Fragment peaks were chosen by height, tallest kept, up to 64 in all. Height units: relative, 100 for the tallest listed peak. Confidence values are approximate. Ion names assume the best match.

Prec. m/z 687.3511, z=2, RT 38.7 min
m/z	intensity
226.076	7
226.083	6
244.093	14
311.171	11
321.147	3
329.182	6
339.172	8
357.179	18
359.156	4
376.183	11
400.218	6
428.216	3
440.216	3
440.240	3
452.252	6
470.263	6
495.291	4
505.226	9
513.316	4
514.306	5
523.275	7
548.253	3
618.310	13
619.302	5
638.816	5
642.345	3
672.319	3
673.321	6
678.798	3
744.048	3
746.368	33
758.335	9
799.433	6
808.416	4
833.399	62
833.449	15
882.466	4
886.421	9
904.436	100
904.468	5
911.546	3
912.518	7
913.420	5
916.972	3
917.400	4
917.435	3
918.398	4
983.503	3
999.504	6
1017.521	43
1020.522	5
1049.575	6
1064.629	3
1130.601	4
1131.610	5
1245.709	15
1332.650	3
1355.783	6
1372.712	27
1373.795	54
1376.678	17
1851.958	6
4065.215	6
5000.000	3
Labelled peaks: 226.083 b2-H2O, 244.093 b2, 329.182 a3, 357.179 b3, 359.156 y3-NH3, 376.183 y3, 428.216 internal ALEN, 452.252 b4-H2O, 470.263 b4, 505.226 y4, 618.310 y5, 672.319 y6-NH3, 746.368 y7, 833.399 y8, 886.421 y9-H2O, 904.436 y9, 999.504 y10-H2O, 1017.521 y10, 1130.601 y11, 1131.610 y11 isotope
Best hit: ENIIASGALENDK (confidence 0.99)
Chemical formula: C57H96N16O23
Calculated monoisotopic mass: 1372.6834 Da
Error: +3.1 ppm
Backbone bonds with an ion: 8 of 12
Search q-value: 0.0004
Neutral mass: 1372.688 Da
Probably co-isolated: KPVHLTAFIGYK, 2+, precursor 687.40. Ions: 799.433 y7, 912.518 y8, 1049.575 y9, 1064.629 b10

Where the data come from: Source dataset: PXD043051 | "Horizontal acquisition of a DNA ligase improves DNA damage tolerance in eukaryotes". The sample was obtained from Adineta vaga. The peptides result from digestion with trypsin. For these measurements the instrument was timsTOF Pro.